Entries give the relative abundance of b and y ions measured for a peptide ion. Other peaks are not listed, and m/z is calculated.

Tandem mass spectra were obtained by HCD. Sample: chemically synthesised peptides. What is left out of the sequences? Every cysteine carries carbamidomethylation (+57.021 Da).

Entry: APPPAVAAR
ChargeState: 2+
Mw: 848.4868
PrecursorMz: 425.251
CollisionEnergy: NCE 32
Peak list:
169.097 / 26.0 "b2"
175.119 / 4.0 "y1"
266.150 / 4.0 "b3"
292.679 / 15.0 "y6(2+)"
317.193 / 1.0 "y3"
341.206 / 35.0 "y7(2+)"
389.732 / 14.0 "y8(2+)"
416.262 / 2.0 "y4"
487.299 / 6.0 "y5"
584.352 / 40.0 "y6"
681.404 / 100.0 "y7"
778.457 / 1.0 "y8"
//

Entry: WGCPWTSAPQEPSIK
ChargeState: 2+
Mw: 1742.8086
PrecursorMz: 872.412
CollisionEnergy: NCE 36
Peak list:
147.113 / 7.0 "y1"
244.108 / 24.0 "b2"
260.197 / 9.0 "y2"
347.229 / 7.0 "y3"
399.721 / 1.0 "y7(2+)"
404.139 / 42.0 "b3"
444.282 / 100.0 "y4"
501.191 / 2.0 "b4"
573.324 / 13.0 "y5"
701.383 / 4.0 "y6"
798.436 / 87.0 "y7"
869.473 / 18.0 "y8"
956.505 / 30.0 "y9"
1057.552 / 32.0 "y10"
1243.632 / 10.0 "y11"
1340.684 / 19.0 "y12"
//

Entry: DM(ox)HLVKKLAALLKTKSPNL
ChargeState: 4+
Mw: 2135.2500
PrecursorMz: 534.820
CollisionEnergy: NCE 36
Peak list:
132.102 / 100.0 "y1"
246.145 / 12.5 "y2"
263.070 / 17.9 "b2"
330.190 / 3.6 "y6(2+)"
343.198 / 44.7 "y3"
375.215 / 3.6 "b10(3+)"
394.237 / 17.9 "y7(2+)"
400.129 / 32.2 "b3"
412.909 / 7.1 "b11(3+)"
430.230 / 23.2 "y4"
434.739 / 19.6 "b7(2+)"
450.604 / 1.8 "b12(3+)"
450.779 / 12.5 "y8(2+)"
466.301 / 12.5 "y13(3+)"
491.281 / 30.3 "b8(2+)"
493.302 / 8.9 "b13(3+)"
507.321 / 16.1 "y9(2+)"
508.999 / 8.9 "y14(3+)"
513.213 / 33.9 "b4"
526.800 / 21.4 "b9(2+)"
542.022 / 5.4 "y15(3+)"
542.840 / 7.1 "y10(2+)"
558.325 / 10.7 "y5"
562.318 / 26.8 "b10(2+)"
569.683 / 5.4 "b15(3+)"
578.358 / 26.8 "y11(2+)"
579.717 / 8.9 "y16(3+)"
598.694 / 12.5 "b16(3+)"
612.281 / 25.0 "b5"
618.860 / 57.1 "b11(2+)"
625.403 / 41.1 "y17(3+)"
631.045 / 16.1 "b17(3+)"
634.900 / 25.0 "y12(2+)"
659.372 / 44.7 "y6"
669.059 / 17.9 "b18(3+)"
675.402 / 33.9 "b12(2+)"
698.948 / 14.3 "y13(2+)"
739.450 / 5.4 "b13(2+)"
740.376 / 3.6 "b6"
762.995 / 5.4 "y14(2+)"
787.467 / 19.6 "y7"
812.530 / 1.8 "y15(2+)"
868.471 / 3.6 "b7"
897.537 / 3.6 "b16(2+)"
900.551 / 5.4 "y8"
//

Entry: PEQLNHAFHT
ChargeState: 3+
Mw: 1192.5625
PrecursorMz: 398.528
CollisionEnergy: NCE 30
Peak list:
120.066 / 100.0 "y1"
129.066 / 29.0 "y2(2+)"
227.103 / 63.0 "b2"
257.124 / 65.0 "y2"
306.648 / 26.0 "y5(2+)"
355.161 / 95.0 "b3"
360.177 / 71.0 "b6(2+)"
363.670 / 13.0 "y6(2+)"
395.696 / 43.0 "b7(2+)"
404.193 / 32.0 "y3"
420.212 / 15.0 "y7(2+)"
468.245 / 20.0 "b4"
469.230 / 7.0 "b8(2+)"
475.230 / 80.0 "y4"
484.241 / 7.0 "y8(2+)"
548.762 / 24.0 "y9(2+)"
582.288 / 20.0 "b5"
612.289 / 25.0 "y5"
719.347 / 7.0 "b6"
726.332 / 19.0 "y6"
790.384 / 10.0 "b7"
839.416 / 17.0 "y7"
937.453 / 11.0 "b8"
//

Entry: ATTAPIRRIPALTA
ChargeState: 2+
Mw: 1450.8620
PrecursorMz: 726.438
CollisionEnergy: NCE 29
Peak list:
173.092 / 10.0 "b2"
191.103 / 29.0 "y2"
274.140 / 8.0 "b3"
345.177 / 6.0 "b4"
434.262 / 16.0 "b8(2+)"
472.277 / 20.0 "y5"
490.804 / 11.0 "b9(2+)"
554.353 / 5.0 "y10(2+)"
589.872 / 8.0 "y11(2+)"
631.391 / 18.0 "b12(2+)"
640.396 / 8.0 "y12(2+)"
681.914 / 24.0 "b13(2+)"
690.920 / 100.0 "y13(2+)"
741.462 / 9.0 "y7"
//

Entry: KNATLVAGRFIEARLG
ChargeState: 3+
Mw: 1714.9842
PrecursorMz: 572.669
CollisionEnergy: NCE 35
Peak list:
189.123 / 6.0 "y2"
243.145 / 5.0 "b2"
314.182 / 2.0 "b3"
345.224 / 2.0 "y3"
415.230 / 1.0 "b4"
416.262 / 26.0 "y4"
456.275 / 1.0 "b9(2+)"
509.793 / 3.0 "y9(2+)"
528.314 / 2.0 "b5"
545.304 / 16.0 "y5"
594.846 / 19.0 "y11(2+)"
627.382 / 2.0 "b6"
651.388 / 22.0 "y12(2+)"
658.388 / 3.0 "y6"
701.912 / 33.0 "y13(2+)"
737.430 / 56.0 "y14(2+)"
794.452 / 100.0 "y15(2+)"
805.457 / 6.0 "y7"
1058.611 / 2.0 "b10"
//

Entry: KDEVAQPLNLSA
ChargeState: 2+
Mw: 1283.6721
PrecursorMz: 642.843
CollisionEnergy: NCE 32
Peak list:
177.087 / 56.0 "y2"
244.129 / 12.0 "b2"
290.171 / 8.0 "y3"
336.172 / 10.0 "b6(2+)"
373.172 / 6.0 "b3"
384.698 / 24.0 "b7(2+)"
404.214 / 4.0 "y4"
441.240 / 10.0 "b8(2+)"
472.240 / 18.0 "b4"
498.261 / 10.0 "b9(2+)"
543.277 / 17.0 "b5"
554.803 / 27.0 "b10(2+)"
598.320 / 5.0 "b11(2+)"
614.351 / 40.0 "y6"
671.336 / 100.0 "b6"
768.389 / 3.0 "b7"
881.473 / 23.0 "b8"
995.516 / 36.0 "b9"
1108.600 / 12.0 "b10"
//

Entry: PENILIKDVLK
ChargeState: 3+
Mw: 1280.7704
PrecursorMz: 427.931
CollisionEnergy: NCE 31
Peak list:
147.113 / 72.0 "y1"
227.103 / 31.0 "b2"
260.197 / 21.0 "y2"
301.697 / 7.0 "y5(2+)"
341.146 / 81.0 "b3"
358.239 / 7.0 "y6(2+)"
359.265 / 21.0 "y3"
414.781 / 7.0 "y7(2+)"
454.230 / 100.0 "b4"
462.263 / 47.0 "b8(2+)"
471.323 / 5.0 "y8(2+)"
474.292 / 43.0 "y4"
511.798 / 14.0 "b9(2+)"
528.345 / 13.0 "y9(2+)"
567.314 / 46.0 "b5"
592.866 / 20.0 "y10(2+)"
602.387 / 67.0 "y5"
680.398 / 15.0 "b6"
715.471 / 50.0 "y6"
828.555 / 27.0 "y7"
923.520 / 9.0 "b8"
941.639 / 3.0 "y8"
1022.588 / 7.0 "b9"
//

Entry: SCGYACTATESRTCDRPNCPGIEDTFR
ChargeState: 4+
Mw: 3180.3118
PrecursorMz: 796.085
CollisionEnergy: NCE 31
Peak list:
175.119 / 4.2 "y1"
248.070 / 23.6 "b2"
305.091 / 15.3 "b3"
423.235 / 11.1 "y3"
468.155 / 2.8 "b4"
538.262 / 1.4 "y4"
539.192 / 1.4 "b5"
694.314 / 2.8 "y17(3+)"
731.349 / 11.1 "y12(2+)"
771.011 / 2.8 "y19(3+)"
794.690 / 5.6 "y20(3+)"
828.373 / 11.1 "y21(3+)"
881.716 / 33.3 "y22(3+)"
905.395 / 55.6 "y23(3+)"
934.463 / 2.8 "y8"
959.750 / 22.2 "y24(3+)"
978.757 / 100.0 "y25(3+)"
//

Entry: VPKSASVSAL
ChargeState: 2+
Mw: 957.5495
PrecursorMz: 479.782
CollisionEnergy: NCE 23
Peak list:
132.102 / 63.0 "y1"
197.128 / 8.0 "b2"
203.139 / 74.0 "y2"
290.171 / 27.0 "y3"
325.223 / 3.0 "b3"
335.200 / 2.0 "b7(2+)"
378.716 / 24.0 "b8(2+)"
389.239 / 2.0 "y4"
414.235 / 65.0 "b9(2+)"
430.248 / 94.0 "y9(2+)"
476.271 / 4.0 "y5"
483.293 / 8.0 "b5"
570.325 / 17.0 "b6"
634.341 / 2.0 "y7"
669.393 / 59.0 "b7"
756.425 / 83.0 "b8"
762.436 / 23.0 "y8"
827.462 / 100.0 "b9"
859.488 / 48.0 "y9"
//